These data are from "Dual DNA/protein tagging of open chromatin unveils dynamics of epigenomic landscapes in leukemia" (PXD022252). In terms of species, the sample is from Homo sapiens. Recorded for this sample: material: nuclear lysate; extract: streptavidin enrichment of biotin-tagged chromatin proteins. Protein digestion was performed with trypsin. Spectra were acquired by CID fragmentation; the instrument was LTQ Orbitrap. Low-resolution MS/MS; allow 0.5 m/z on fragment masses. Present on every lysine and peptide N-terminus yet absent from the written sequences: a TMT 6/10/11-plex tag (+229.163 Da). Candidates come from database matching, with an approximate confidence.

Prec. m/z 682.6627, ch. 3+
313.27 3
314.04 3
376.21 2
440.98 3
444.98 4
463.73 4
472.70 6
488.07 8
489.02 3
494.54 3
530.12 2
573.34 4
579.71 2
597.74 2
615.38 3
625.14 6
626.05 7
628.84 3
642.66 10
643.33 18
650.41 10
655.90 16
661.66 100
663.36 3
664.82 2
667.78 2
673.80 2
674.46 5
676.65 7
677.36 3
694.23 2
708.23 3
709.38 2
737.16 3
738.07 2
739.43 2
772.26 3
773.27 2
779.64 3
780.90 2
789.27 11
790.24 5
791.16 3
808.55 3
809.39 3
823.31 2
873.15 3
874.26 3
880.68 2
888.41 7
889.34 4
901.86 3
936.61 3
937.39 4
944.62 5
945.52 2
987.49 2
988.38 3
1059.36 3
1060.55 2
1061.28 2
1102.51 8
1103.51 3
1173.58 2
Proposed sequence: IDDSEVVDATM[Oxidation]HGNAAR
Certainty: 99%
Mods: oxidation on M11
Source protein: Histone-lysine N-methyltransferase 2A (KMT2A, Q03164)
Location: 3887-3903
Order taken from the database: I1-D3, S4-E5, N14-A16
Peak identities: b4-NH3+ 643.33 | b5+ 789.27 | y5+ 488.07 | b8+ 1102.51 | b6+ 888.41 | y6+ 625.14 | y9++ 472.70 | b5+ iso1 790.24 | b3+ 573.34 | b6+ iso1 889.34 | b16++ 936.61 | y5+ iso1 489.02 | b8+ iso1 1103.51 | y10+ 1059.36 | y7+ 772.26 | b13++ 808.55 | y7+ iso1 773.27 | y10+ iso1 1060.55 | b9+ 1173.58